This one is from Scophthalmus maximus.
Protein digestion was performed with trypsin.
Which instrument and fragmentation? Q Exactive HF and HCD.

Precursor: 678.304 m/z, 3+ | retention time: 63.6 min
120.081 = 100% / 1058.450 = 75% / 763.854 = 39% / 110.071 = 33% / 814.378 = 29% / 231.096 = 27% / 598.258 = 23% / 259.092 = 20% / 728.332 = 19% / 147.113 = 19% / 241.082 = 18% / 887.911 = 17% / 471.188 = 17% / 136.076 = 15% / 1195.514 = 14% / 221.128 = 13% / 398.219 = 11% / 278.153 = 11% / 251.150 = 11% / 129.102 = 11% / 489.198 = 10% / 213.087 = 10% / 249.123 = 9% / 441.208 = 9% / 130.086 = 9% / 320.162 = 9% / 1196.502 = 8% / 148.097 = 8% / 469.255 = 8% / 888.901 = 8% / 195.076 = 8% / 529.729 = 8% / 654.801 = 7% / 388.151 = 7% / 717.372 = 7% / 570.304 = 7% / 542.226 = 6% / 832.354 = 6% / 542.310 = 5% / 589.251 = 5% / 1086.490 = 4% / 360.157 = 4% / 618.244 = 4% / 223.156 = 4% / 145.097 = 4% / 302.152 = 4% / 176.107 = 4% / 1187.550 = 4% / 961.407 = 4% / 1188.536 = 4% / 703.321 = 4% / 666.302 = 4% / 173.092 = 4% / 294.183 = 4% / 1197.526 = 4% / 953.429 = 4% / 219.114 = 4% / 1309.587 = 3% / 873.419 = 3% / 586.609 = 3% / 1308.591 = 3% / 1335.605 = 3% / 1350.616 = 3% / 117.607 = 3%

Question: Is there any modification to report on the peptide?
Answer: No, none to report.

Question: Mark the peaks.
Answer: 147.113 [y1 +K]; 278.153 [y2 +M]; 832.354 [y6]; 1058.450 [y8 +PE]; 529.729 [y8++]; 1195.514 [y9 +H]; 598.258 [y9++]; 1308.591 [y10 +L]; 654.801 [y10++]; 728.332 [y11++ +F]; 763.854 [y12++ +A]; 814.378 [y13++ +T]; 887.911 [y14++ +F]; 259.092 [b2 +EE]; 129.102 [y1-H2O]; 130.086 [y1-NH3]; 589.251 [y9-H2O++]; 241.082 [b2-H2O]; 388.151 [b3-H2O]; 489.198 [b4-H2O]; 231.096 [a2]; 145.097 [int. TA-CO]; 173.092 [int. TA]; 219.114 [int. AF]; 221.128 [int. FT-CO]; 223.156 [int. LH-CO]; 249.123 [int. FT]; 251.150 [int. LH]; 302.152 [int. FTA-H2O]; 320.162 [int. FTA]; 398.219 [int. FLH]; 469.255 [int. AFLH]; 618.244 [int. PEEFD]; 110.071 [Imm-H]; 120.081 [Imm-F]; 136.076 [Imm-Y]; 1309.587 [y10 iso1]

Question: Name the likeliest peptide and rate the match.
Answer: EEFTAFLHPEEFDYMK
Conf.: firm
Could also be: n/a

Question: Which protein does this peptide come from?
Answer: EF-hand domain-containing protein (F2P81_014477, A0A6A4SG01), residues 310 to 325 (not unique: other genes encoding it, 2).

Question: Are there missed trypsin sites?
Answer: No missed sites.

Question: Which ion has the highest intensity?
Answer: The annotation at m/z 120.081 is Imm-F, which stands for the immonium ion of phenylalanine.

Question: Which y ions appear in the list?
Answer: y1, y2, y6, y8, y9, y10, y11, y12, y13 and y14.